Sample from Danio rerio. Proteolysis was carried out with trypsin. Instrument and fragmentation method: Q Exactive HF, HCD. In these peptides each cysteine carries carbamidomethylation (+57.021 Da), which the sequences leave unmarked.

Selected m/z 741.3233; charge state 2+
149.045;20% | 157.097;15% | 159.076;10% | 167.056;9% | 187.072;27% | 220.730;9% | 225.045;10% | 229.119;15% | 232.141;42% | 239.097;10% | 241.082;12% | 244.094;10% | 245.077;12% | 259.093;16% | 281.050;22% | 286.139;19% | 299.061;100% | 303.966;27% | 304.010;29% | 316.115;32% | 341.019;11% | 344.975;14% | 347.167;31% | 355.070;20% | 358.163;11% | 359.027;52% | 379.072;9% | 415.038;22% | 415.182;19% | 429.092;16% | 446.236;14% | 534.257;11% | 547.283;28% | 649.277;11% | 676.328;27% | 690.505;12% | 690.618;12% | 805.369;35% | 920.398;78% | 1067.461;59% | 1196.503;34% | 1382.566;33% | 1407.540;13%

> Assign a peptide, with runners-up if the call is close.
VGEEFDEETVDGR - 99%

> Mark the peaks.
y8 at 920.398; y9 at 1067.461; y2 at 232.141; y7 at 805.369; y10 at 1196.503; y12 at 1382.566; int. GEE at 316.115; y3 at 347.167; y5 at 547.283; int. GE at 187.072; y6 at 676.328; b4 at 415.182; b3 at 286.139; int. EE at 259.093; b2 at 157.097; y4 at 446.236; int. DE at 245.077; int. EE-H2O at 241.082; int. GE-CO at 159.076

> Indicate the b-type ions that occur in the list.
b2, b3 and b4.

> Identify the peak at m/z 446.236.
m/z 446.236 is due to y4, that is, the last 4 residues (VDGR), charge 1+.